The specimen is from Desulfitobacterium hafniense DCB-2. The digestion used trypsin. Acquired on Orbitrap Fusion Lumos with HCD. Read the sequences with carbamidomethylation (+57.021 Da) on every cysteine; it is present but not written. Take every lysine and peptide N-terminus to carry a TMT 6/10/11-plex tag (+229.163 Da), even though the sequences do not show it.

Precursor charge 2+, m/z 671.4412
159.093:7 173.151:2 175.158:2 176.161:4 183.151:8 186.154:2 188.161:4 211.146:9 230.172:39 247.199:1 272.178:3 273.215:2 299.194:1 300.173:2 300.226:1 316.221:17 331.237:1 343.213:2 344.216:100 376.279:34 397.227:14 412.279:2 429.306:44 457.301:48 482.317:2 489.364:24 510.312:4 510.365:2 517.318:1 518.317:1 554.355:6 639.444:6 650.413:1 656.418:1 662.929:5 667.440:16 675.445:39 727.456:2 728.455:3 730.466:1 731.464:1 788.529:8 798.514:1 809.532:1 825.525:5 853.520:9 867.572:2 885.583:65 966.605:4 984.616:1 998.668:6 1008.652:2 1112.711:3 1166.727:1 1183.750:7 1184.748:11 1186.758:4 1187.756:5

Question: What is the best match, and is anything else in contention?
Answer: NIPIWIK
Confidence: 0.99

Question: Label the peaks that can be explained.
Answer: 159.093: imm W, 183.151: int. IP-CO, 211.146: int. IP, 230.172: intact tag, 272.178: int. IW-CO, 300.173: int. IW, 316.221: a1, 344.216: b1, 376.279: y1, 397.227: int. PIW, 429.306: a2, 457.301: b2, 489.364: y2, 510.312: int. IPIW, 554.355: b3, 639.444: a4, 650.413: b4-NH3, 662.929: precursor-NH3²⁺, 667.440: b4, 675.445: y3, 788.529: y4, 825.525: a5, 853.520: b5, 885.583: y5, 966.605: b6, 998.668: y6

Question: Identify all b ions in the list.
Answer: b1, b2, b3, b4, b5 and b6.

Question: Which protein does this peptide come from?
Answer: Aspartokinase (Dhaf_3659, B8FQY9), residues 228 to 234.